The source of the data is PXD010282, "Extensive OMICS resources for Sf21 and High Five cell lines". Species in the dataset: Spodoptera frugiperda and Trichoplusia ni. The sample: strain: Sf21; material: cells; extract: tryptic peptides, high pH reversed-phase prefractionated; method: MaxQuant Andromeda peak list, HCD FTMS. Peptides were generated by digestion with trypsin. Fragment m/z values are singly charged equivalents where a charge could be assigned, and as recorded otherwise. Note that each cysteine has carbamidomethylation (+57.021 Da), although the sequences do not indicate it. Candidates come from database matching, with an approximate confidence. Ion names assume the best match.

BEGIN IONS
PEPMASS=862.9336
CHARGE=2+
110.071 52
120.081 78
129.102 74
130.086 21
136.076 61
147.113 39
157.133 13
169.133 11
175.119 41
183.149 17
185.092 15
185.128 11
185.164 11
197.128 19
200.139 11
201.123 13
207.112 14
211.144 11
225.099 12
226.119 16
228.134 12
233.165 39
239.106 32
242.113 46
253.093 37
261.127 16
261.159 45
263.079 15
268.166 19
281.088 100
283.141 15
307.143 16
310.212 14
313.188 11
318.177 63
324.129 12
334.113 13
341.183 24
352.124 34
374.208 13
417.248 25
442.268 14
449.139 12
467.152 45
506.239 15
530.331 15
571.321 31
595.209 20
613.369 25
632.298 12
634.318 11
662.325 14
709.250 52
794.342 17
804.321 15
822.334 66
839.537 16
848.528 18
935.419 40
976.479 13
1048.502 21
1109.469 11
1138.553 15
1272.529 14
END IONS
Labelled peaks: 147.113 -> y1; 261.159 -> y2; 318.177 -> y3; 417.248 -> y4; 530.331 -> y5; 281.088 -> b2; 352.124 -> b3; 467.152 -> b4; 595.209 -> b5; 709.250 -> b6; 822.334 -> b7; 935.419 -> b8; 1048.502 -> b9; 129.102 -> y1-H2O; 130.086 -> y1-NH3; 613.369 -> y6-CH4SO; 839.537 -> y8-CH4SO; 263.079 -> b2-H2O; 334.113 -> b3-H2O; 449.139 -> b4-H2O; 804.321 -> b7-H2O; 253.093 -> a2; 324.129 -> a3; 794.342 -> a7; 200.139 -> NI-CO internal; 228.134 -> NI internal; 261.127 -> IM[Oxidation] internal; 374.208 -> LIM[Oxidation] internal; 110.071 -> imm. H
Match: [Formyl]-DHADQNILIM[Oxidation]LVGNK [70%]; alternatively none of these [30%]
Measured neutral mass: 1723.853 Da